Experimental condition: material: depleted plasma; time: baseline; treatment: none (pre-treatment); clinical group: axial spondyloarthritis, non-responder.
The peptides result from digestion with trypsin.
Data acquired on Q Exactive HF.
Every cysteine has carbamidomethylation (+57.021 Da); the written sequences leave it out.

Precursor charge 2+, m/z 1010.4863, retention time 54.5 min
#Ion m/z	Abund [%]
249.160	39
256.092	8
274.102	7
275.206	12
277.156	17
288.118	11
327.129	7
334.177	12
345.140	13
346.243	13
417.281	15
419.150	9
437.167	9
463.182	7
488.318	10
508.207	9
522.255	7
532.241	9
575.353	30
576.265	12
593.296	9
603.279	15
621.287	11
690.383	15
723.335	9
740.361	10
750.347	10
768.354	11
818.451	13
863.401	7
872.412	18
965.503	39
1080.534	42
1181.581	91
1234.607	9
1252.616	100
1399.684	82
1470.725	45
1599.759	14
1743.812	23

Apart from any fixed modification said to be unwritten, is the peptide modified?
No modifications to list.

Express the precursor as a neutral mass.
Subtract 1.00728 from the m/z and multiply the result by 2: 2018.958 Da.

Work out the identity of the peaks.
| m/z | ion |
|---|---|
| 249.160 | a(2) |
| 256.092 | internal GSE-H2O |
| 274.102 | internal GSE |
| 275.206 | y(2) |
| 277.156 | b(2) |
| 288.118 | internal SEA |
| 334.177 | b(3) |
| 345.140 | internal GSEA |
| 346.243 | y(3) |
| 417.281 | y(4) |
| 437.167 | internal YGSE |
| 488.318 | y(5) |
| 532.241 | b(5)-H2O |
| 575.353 | y(6) |
| 593.296 | a(6) |
| 603.279 | b(6)-H2O |
| 621.287 | b(6) |
| 690.383 | y(7) |
| 740.361 | a(7) |
| 750.347 | b(7)-H2O |
| 768.354 | b(7) |
| 863.401 | y(17)-H2O^2 |
| 872.412 | y(17)^2 |
| 965.503 | y(9) |
| 1080.534 | y(10) |
| 1181.581 | y(11) |
| 1234.607 | y(12)-H2O |
| 1252.616 | y(12) |
| 1399.684 | y(13) |
| 1470.725 | y(14) |
| 1599.759 | y(15) |
| 1743.812 | y(17) |

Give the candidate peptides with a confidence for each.
LYGSEAFATDFQDSAAAKK
Confidence: 0.99

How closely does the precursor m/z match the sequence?
The calculated m/z comes out at 1010.4865, for an error of -0.2 ppm.

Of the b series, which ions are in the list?
b2, b3, b6 and b7.